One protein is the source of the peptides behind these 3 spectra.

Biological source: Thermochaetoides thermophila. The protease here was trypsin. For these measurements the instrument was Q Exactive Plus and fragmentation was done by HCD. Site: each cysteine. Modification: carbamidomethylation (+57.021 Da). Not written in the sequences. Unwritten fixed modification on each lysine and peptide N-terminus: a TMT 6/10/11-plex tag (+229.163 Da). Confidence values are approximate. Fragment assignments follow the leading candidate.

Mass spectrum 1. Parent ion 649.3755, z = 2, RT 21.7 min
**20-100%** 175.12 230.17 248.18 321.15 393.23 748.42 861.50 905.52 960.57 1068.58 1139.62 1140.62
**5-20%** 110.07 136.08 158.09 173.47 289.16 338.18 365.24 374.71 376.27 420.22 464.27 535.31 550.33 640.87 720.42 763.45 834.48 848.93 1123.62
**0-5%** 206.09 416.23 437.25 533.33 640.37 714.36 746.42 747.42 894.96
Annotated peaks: 175.12 is y1 +R, 338.18 is y2 +Y, 437.25 is y3 +V, 550.33 is y4 +L, 763.45 is y6 +NV, 834.48 is y7 +A, 905.52 is y8 +A, 393.23 is b1 +Y, 464.27 is b2 +A, 535.31 is b3 +A, 748.42 is b5 +NV, 861.50 is b6 +L, 960.57 is b7 +V, 158.09 is y1-NH3, 321.15 is y2-NH3, 420.22 is y3-NH3, 746.42 is y6-NH3, 365.24 is a1, 720.42 is a5, 640.37 is p-H2O^2, 640.87 is p-NH3^2, 136.08 is imm(Y), 230.17 is intact tag
Matches:
1) YAANVLVYR (almost certain)

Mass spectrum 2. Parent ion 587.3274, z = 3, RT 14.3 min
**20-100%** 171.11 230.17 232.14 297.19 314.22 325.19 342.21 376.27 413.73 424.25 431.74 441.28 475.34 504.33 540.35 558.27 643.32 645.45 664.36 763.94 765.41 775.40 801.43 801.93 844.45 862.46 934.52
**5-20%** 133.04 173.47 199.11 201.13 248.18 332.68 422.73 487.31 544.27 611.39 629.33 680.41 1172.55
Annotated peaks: 376.27 is y1 +K, 475.34 is y2 +V, 645.45 is y4 +GI, 934.52 is y6 +CE, 413.73 is b5^2, 558.27 is b7^2 +CE, 1172.55 is b8 +G, 643.32 is b9^2 +I, 629.33 is y9-H2O^2, 133.04 is imm(C(cam)), 230.17 is intact tag
Matches:
1) VRPEDCEGIVK (almost certain)

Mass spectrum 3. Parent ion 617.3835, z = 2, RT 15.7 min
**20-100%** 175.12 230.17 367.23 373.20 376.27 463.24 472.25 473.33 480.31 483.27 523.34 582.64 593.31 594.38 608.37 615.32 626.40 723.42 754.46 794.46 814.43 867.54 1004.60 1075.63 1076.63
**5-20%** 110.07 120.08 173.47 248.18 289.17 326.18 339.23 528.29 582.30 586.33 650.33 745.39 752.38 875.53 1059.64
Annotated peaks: 175.12 is y1 +R, 626.40 is y6, 754.46 is y7 +Q, 867.54 is y8 +L, 367.23 is b1 +H, 480.31 is b2 +L, 608.37 is b3 +Q, 875.53 is b6 +PLG, 339.23 is a1, 110.07 is imm(H), 230.17 is intact tag
Matches:
1) HLQPLGLAR (almost certain)

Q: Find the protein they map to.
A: Putative very-long-chain protein (CTHT_0040520, G0SA02, Chaetomium thermophilum).

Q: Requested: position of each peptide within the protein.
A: HLQPLGLAR (764-772), YAANVLVYR (795-803), VRPEDCEGIVK (855-865).

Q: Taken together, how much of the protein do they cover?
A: 29 of its 893 residues (3%).